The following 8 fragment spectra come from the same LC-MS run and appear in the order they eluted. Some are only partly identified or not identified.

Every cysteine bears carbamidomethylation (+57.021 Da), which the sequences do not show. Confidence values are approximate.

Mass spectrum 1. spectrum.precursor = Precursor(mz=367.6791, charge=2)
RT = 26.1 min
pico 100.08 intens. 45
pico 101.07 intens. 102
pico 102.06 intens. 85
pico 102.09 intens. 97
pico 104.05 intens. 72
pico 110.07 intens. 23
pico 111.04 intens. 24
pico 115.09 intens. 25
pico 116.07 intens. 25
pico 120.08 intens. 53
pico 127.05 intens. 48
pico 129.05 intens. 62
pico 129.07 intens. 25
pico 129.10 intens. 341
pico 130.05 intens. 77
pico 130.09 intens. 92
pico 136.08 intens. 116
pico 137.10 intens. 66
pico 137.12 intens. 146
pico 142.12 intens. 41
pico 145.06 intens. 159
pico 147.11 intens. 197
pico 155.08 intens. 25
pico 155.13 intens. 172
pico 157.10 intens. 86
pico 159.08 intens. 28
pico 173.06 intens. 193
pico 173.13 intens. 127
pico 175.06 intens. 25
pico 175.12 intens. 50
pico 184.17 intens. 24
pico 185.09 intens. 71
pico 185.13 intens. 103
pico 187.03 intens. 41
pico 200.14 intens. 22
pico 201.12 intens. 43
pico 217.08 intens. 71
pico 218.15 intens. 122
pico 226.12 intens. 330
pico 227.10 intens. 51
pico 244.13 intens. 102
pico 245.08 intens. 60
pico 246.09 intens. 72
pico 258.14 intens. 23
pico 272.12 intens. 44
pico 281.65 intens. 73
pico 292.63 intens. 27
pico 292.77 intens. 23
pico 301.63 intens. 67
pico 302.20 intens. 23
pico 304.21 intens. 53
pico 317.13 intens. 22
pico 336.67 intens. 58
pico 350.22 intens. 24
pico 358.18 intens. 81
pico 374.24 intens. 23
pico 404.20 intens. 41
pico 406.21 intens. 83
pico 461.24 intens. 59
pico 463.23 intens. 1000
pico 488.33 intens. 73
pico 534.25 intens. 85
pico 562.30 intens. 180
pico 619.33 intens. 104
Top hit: N(+0.98)GVGGMAK
Conf.: almost certain, 99%
Alternatives: n/a
Elemental formula: C29H51N9O11S; Precursor mass error: +1.1 ppm; Share of listed intensity explained: 51%; Backbone bonds with an ion: 6 of 7; Species: Homo sapiens; Neutral mass: 733.344 Da; Order not fixed by the main ion series: G5-M6
Peak labels:
immonium M 104.05
y1-H2O 129.10
y1-NH3 130.09
a2 145.06
y1 147.11
int. GV 157.10
b2 173.06
y2-H2O 200.14
y2-NH3 201.12
y2 218.15
a3 244.13
int. GGM 246.09
b3 272.12
y6++ 281.65
int. GGMA 317.13
y4 406.21
y5 463.23
y6 562.30
y7 619.33

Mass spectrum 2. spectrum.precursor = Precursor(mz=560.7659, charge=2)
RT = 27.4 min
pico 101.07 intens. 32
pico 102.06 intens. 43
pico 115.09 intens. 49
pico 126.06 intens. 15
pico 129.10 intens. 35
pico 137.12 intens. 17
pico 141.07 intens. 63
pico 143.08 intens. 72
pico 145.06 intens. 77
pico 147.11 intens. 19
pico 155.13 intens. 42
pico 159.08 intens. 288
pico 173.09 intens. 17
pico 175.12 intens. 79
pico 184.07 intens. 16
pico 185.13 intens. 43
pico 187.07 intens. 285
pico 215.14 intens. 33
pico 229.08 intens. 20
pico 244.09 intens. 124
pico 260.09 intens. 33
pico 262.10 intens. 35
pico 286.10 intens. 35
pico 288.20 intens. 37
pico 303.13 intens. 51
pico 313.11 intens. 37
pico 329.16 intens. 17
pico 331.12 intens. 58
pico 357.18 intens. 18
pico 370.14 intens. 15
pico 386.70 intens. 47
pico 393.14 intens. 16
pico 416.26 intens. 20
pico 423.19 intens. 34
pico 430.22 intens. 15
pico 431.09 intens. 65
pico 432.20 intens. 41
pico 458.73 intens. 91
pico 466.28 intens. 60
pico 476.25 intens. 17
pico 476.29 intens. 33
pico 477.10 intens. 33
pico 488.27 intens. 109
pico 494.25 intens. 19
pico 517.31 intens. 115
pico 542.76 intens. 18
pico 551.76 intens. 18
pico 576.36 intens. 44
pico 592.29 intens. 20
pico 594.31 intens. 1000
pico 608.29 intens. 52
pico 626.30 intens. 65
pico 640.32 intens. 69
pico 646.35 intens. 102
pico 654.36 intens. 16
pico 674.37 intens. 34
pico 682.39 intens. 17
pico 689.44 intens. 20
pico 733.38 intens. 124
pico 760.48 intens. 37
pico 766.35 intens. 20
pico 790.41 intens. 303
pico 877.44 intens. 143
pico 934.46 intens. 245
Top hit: N(+0.98)AGSGSETQLR
Conf.: almost certain, 99%
Alternatives: n/a
Elemental formula: C43H73N15O20; Precursor mass error: +1.4 ppm; Share of listed intensity explained: 50%; Backbone bonds with an ion: 9 of 10; Species: Homo sapiens; Neutral mass: 1119.517 Da; Order not fixed by the main ion series: N1-A2
Peak labels:
immonium Q 101.07
immonium E 102.06
int. GS 145.06
a2 159.08
y1 175.12
b2 187.07
b3 244.09
y2 288.20
a4 303.13
b4-H2O 313.11
b4 331.12
b5-H2O 370.14
y7-H2O++ 386.70
y3 416.26
y8-H2O++ 430.22
y9-H2O++ 458.73
y10-H2O++ 494.25
y4 517.31
precursor-H2O++ 551.76
y5 646.35
y6 733.38
y7 790.41
y8 877.44
y9 934.46

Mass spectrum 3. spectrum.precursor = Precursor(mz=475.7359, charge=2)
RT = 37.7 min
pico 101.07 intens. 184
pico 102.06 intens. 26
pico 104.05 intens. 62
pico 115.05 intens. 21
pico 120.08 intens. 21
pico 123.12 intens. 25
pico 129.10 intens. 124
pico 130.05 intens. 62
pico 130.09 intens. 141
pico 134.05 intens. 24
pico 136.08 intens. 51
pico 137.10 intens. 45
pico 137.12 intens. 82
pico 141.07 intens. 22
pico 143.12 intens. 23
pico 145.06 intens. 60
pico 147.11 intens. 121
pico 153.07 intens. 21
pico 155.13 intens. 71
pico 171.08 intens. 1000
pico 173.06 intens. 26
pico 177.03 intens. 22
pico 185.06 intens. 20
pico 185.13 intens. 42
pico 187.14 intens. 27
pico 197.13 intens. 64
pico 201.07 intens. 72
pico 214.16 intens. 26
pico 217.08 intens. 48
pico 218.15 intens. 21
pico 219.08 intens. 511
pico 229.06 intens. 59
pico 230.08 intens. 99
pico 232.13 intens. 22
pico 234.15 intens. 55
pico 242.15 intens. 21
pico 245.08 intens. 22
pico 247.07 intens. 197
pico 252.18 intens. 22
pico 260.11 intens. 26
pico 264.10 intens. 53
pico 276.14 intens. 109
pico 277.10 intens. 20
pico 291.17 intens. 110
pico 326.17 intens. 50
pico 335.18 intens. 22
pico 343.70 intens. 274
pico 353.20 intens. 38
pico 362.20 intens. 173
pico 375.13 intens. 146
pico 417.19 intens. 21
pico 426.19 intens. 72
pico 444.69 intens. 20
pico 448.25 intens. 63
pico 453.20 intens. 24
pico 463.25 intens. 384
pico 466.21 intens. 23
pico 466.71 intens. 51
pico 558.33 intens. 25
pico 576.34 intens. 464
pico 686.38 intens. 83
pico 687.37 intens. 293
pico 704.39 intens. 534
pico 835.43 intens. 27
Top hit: N(+0.98)MQLTAGSK
Conf.: almost certain, 99%
Alternatives: n/a
Elemental formula: C38H67N11O15S; Precursor mass error: +3.5 ppm; Share of listed intensity explained: 62%; Backbone bonds with an ion: 8 of 8; Species: Homo sapiens; Neutral mass: 949.457 Da; Order not fixed by the main ion series: none
Peak labels:
immonium Q 101.07
immonium M 104.05
y1-H2O 129.10
y1-NH3 130.09
int. GS 145.06
y1 147.11
int. QL-CO 214.16
a2 219.08
b2-H2O 229.06
y5++ 232.13
y2 234.15
int. QL 242.15
b2 247.07
int. MQ 260.11
y3 291.17
y7-H2O++ 343.70
y4 362.20
b3 375.13
y5 463.25
y6-H2O 558.33
y6 576.34
y7-H2O 686.38
y7-NH3 687.37
y7 704.39
y8 835.43

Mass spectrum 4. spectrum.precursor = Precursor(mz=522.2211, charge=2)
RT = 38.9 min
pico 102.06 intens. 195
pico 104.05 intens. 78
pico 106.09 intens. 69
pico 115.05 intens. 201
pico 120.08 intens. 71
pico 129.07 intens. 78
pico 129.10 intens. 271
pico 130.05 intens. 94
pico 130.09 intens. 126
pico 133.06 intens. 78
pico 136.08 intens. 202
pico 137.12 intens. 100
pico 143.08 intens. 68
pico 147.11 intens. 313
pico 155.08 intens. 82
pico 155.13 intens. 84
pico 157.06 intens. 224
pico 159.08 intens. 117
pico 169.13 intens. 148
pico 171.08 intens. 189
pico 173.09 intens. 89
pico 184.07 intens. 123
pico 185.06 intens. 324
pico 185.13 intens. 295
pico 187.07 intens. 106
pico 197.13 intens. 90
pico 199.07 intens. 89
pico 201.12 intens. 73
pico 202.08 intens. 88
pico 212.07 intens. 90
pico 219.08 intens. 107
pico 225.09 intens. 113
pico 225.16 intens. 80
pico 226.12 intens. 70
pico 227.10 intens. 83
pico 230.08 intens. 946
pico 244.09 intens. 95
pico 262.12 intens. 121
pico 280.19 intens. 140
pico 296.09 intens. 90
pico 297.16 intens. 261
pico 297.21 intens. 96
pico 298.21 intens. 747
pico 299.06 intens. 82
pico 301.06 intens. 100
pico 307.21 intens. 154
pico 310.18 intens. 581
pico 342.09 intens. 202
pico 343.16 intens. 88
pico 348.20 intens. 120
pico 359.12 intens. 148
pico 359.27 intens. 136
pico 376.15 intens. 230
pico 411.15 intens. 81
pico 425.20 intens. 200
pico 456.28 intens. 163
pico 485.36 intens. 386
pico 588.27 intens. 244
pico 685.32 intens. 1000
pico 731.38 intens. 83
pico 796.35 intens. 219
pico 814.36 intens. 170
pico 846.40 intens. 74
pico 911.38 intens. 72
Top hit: N(+0.98)NEPYDYK
Conf.: about even, 55%
Alternatives: NN(+0.98)EPYDYK [about even, 45%]
Species: Homo sapiens; Neutral mass: 1042.428 Da
Peak labels (best match):
immonium E 102.06
y1-H2O 129.10
y1-NH3 130.09
immonium Y 136.08
y1 147.11
a2 202.08
b2-H2O 212.07
int. EP 227.10
b2 230.08
int. NE 244.09
y2 310.18
b3-NH3 342.09
y5++ 343.16
b3 359.12
int. PYD 376.15
y3 425.20
y4 588.27
y5 685.32
y6-H2O 796.35
y6 814.36
y7-NH3 911.38

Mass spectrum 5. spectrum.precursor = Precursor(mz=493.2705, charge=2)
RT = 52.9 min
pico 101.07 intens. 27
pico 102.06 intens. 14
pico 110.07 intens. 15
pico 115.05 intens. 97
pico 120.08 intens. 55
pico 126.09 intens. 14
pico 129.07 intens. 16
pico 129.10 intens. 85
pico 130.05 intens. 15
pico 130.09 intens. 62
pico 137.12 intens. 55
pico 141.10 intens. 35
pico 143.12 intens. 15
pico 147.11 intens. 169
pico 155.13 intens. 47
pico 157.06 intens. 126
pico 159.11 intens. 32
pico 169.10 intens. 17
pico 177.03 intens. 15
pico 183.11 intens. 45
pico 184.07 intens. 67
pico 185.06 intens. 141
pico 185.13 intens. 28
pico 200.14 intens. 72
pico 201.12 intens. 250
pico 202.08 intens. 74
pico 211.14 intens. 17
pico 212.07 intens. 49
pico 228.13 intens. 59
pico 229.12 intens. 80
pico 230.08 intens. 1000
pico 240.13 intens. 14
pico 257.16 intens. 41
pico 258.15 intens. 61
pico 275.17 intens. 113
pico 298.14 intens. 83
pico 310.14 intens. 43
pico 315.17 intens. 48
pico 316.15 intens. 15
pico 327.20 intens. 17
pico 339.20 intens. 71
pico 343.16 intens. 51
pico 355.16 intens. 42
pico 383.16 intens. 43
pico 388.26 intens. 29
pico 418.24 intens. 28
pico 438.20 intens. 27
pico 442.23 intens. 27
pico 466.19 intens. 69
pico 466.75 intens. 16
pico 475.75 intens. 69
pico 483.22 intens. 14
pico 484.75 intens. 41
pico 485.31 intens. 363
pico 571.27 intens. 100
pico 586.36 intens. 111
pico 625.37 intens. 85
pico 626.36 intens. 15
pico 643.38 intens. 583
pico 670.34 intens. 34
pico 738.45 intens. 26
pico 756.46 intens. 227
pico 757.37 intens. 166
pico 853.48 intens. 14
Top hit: NN(+0.98)LGTPLQK
Conf.: about even, 60%
Alternatives: N(+0.98)NLGTPLQK [about even, 40%]
Species: Homo sapiens; Neutral mass: 984.526 Da
Peak labels (best match):
immonium Q 101.07
y1-H2O 129.10
y1-NH3 130.09
y1 147.11
int. N(+0.98)L-CO 201.12
a2 202.08
int. PL 211.14
b2-H2O 212.07
int. N(+0.98)L 229.12
b2 230.08
y2-H2O 257.16
y2-NH3 258.15
y2 275.17
a3 315.17
int. PLQ 339.20
b3 343.16
b4-NH3 383.16
y3 388.26
b5-H2O 483.22
precursor-NH3++ 484.75
y4 485.31
y5 586.36
y6-H2O 625.37
y6 643.38
y7-H2O 738.45
y7 756.46
y8-H2O 853.48

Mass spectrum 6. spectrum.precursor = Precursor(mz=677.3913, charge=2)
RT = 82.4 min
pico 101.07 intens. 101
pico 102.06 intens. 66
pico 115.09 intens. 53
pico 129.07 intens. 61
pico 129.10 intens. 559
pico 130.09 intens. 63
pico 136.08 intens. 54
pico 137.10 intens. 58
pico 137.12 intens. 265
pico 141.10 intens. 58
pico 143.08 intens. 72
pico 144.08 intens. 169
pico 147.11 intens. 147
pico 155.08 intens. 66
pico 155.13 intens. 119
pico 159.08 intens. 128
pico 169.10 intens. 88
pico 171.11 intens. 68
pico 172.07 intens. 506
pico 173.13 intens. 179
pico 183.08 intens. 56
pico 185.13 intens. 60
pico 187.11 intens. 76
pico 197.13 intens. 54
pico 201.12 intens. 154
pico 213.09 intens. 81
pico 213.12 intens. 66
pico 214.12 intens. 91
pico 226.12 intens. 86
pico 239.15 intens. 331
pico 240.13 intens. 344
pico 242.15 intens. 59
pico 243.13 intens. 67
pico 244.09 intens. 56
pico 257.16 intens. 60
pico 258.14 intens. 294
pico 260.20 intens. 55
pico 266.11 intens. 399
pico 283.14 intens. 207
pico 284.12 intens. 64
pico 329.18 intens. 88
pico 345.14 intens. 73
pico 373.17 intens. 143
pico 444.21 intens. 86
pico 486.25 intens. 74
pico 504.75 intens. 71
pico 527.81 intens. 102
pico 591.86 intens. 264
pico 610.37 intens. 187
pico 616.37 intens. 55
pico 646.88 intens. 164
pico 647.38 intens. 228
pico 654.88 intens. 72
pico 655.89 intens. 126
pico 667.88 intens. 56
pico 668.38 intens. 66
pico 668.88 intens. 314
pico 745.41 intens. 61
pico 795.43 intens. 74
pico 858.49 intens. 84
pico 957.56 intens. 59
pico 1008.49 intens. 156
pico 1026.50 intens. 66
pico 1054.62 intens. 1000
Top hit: (+43.01)-QKPVLEEQVIK
Conf.: almost certain, 99%
Alternatives: n/a
Elemental formula: C60H104N16O19; Precursor mass error: +1.2 ppm; Share of listed intensity explained: 42%; Backbone bonds with an ion: 8 of 10; Species: Homo sapiens; Neutral mass: 1352.768 Da; Order not fixed by the main ion series: E7-V9
Peak labels:
immonium Q 101.07
immonium E 102.06
y1-H2O 129.10
y1-NH3 130.09
a1 144.08
y1 147.11
b1 172.07
y2 260.20
b2-NH3 283.14
y9++ 527.81
y10++ 591.86
y5 616.37
precursor-H2O++ 668.38
precursor-NH3++ 668.88
y6 745.41
y7 858.49
y8 957.56
y9 1054.62

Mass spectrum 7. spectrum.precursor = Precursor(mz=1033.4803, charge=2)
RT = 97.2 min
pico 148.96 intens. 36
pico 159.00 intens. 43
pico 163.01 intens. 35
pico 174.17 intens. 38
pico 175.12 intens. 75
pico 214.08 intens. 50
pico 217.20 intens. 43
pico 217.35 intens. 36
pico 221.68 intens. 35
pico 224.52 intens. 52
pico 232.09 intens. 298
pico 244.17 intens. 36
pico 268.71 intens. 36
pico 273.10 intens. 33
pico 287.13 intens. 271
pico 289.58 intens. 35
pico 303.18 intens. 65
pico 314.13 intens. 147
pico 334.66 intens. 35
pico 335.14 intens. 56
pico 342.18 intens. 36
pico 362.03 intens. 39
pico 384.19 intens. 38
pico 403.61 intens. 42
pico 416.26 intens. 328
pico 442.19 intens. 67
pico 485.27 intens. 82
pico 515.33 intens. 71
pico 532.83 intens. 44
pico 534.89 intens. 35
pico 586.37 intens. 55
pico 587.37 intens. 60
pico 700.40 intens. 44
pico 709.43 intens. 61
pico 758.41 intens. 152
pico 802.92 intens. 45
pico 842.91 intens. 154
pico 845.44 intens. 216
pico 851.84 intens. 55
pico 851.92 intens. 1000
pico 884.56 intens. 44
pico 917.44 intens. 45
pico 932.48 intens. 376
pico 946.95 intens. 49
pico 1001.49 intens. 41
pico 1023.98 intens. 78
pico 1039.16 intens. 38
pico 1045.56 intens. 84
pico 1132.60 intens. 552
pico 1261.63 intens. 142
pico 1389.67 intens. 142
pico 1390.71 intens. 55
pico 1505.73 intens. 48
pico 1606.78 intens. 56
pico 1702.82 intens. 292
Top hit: SSGMPTDQESLSSGDAVLQR selected as M+1
Conf.: highly likely, 90%
Alternatives: n/a
Elemental formula: C82H137N25O35S; Share of listed intensity explained: 70%; Backbone bonds with an ion: 13 of 19; Species: Homo sapiens; Neutral mass: 2064.946 Da (M+1 peak); Order not fixed by the main ion series: S1-G3, P5-Q8, G14-D15
Peak labels:
y1 175.12
b3-H2O 214.08
b3 232.09
y2 303.18
int. PTD 314.13
y3 416.26
int. PTDQ 442.19
y4 515.33
y5 586.37
y5 13C 587.37
y7 758.41
y16-H2O++ 842.91
y8 845.44
y16++ 851.92
y17++ 917.44
y9 932.48
precursor-H2O++ 1023.98
y10 1045.56
y11 1132.60
y12 1261.63
y16 1702.82

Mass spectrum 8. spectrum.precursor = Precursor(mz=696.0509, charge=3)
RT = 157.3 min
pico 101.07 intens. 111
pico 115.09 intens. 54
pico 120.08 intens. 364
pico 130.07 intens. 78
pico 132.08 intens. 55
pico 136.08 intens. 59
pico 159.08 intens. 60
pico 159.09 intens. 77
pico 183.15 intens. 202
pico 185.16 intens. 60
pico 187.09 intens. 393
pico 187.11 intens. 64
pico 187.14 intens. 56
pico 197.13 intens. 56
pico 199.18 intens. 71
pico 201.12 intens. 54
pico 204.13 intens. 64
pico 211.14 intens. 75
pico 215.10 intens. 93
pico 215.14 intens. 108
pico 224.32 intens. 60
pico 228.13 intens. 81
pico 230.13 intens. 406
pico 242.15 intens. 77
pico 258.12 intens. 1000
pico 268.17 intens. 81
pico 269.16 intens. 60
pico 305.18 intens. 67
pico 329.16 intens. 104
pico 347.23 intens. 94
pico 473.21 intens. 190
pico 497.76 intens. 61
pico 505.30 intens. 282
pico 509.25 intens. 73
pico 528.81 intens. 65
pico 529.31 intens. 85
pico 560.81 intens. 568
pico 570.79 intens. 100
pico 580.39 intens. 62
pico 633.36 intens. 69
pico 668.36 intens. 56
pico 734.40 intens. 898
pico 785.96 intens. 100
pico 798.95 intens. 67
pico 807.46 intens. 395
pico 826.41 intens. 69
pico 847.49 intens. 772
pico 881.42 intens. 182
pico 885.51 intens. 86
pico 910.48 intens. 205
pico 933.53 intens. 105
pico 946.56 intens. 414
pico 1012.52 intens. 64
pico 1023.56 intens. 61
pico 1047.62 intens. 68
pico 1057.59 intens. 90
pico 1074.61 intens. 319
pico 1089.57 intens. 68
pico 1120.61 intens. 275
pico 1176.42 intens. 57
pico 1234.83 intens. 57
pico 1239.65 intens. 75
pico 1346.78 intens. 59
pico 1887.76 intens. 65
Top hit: AWAGSPK(+43.01)GTIQVITQGTSLK
Conf.: almost certain, 99%
Alternatives: n/a
Elemental formula: C92H152N26O29; Precursor mass error: +4.3 ppm; Share of listed intensity explained: 63%; Backbone bonds with an ion: 10 of 19; Species: Homo sapiens; Neutral mass: 2085.131 Da; Order not fixed by the main ion series: A1-W2, G4-S5, P6-I10, G16-T17, S18-K20
Peak labels:
immonium Q 101.07
int. GT 159.08
immonium W 159.09
int. TI-CO 187.14
int. TI-H2O 197.13
int. SL 201.12
int. TI 215.14
int. QV 228.13
a2 230.13
int. IQ 242.15
b2 258.12
int. PK(+43.01) 269.16
b3 329.16
y3 347.23
b5 473.21
b10-H2O++ 497.76
y5 505.30
y10-H2O++ 528.81
y10-H2O++ 13C 529.31
b11++ 570.79
y6 633.36
b13-NH3++ 668.36
y7 734.40
y15-NH3++ 798.95
y15++ 807.46
y8 847.49
b9-H2O 881.42
y9 946.56
b10 1012.52
y10-NH3 1057.59
y10 1074.61
b12 1239.65

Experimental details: Species: Homo sapiens. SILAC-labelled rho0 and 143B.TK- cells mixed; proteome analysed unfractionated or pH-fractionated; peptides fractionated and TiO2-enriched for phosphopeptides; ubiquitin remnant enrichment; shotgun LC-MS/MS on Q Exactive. Experimental condition: material: cells; strain: 143B.TK- and its rho0 derivative (mixed); method: SILAC labelling, Q Exactive; silac mix: rho0 cells versus parental 143B.TK- cells. Digested with trypsin. The method of fragmentation was HCD.